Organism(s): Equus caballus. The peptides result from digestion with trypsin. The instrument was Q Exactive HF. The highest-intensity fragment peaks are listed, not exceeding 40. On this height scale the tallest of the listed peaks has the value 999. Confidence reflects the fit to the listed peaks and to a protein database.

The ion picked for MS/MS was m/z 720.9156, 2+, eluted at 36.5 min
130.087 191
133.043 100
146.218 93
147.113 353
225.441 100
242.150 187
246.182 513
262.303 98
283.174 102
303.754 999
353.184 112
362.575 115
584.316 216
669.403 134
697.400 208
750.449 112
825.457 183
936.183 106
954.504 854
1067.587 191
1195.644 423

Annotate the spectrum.
147.11,y1 +K
246.18,y2 +V
584.32,b5
697.40,b6 +L
825.46,b7 +Q
954.50,b8 +E
1067.59,b9 +L
1195.64,b10 +Q
130.09,y1-NH3
669.40,a6
242.15,int(QL)

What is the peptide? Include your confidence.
{"RVEAQLQELQVK": "99%"}

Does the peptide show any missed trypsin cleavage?
The peptide has 1, after R1.

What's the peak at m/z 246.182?
m/z 246.182, ion y2, the last 2 residues (VK), charge 1+.

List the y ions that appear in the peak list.
y1 and y2.